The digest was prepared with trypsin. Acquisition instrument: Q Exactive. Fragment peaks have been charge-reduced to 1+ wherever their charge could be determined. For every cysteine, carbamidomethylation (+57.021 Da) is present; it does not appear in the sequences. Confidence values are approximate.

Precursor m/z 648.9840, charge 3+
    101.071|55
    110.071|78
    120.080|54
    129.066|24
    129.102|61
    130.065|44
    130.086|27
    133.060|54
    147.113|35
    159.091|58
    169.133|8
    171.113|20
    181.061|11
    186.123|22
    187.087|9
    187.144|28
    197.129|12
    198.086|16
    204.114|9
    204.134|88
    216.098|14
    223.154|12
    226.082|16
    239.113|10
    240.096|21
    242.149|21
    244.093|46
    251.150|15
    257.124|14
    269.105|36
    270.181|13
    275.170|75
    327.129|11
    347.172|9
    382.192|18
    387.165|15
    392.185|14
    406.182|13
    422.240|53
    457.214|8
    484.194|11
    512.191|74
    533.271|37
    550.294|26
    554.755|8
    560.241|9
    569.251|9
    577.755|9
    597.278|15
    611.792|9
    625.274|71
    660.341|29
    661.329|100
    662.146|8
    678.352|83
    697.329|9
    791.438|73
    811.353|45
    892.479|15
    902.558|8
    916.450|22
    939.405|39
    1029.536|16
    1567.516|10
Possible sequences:
* DQMHLWQNTLQQFAGK | 99%
Chemical formula: C86H129N25O25S | Calculated mass: 1943.9312 Da | Intensity explained: 77% | Bond coverage: 13 of 15 | Observed mass: 1943.930 Da | Order not fixed by the main ion series: D1-Q2, M3-H4
Interpreted peaks: 101.071 -> imm Q | 110.071 -> imm H | 120.080 -> imm F | 129.066 -> internal AG | 129.102 -> y1-H2O | 130.086 -> y1-NH3 | 147.113 -> y1 | 159.091 -> imm W | 186.123 -> y2-H2O | 204.134 -> y2 | 216.098 -> a2 | 223.154 -> internal HL-CO | 226.082 -> b2-H2O | 242.149 -> internal LQ | 244.093 -> b2 | 251.150 -> internal HL | 257.124 -> internal QQ | 269.105 -> internal MH | 275.170 -> y3 | 347.172 -> internal QFA | 382.192 -> internal MHL | 406.182 -> b6++ | 422.240 -> y4 | 484.194 -> a4 | 512.191 -> b4 | 533.271 -> y5-NH3 | 550.294 -> y5 | 569.251 -> b9-NH3++ | 577.755 -> b9++ | 597.278 -> a5 | 625.274 -> b5 | 661.329 -> y6-NH3 | 678.352 -> y6 | 791.438 -> y7 | 811.353 -> b6 | 892.479 -> y8 | 939.405 -> b7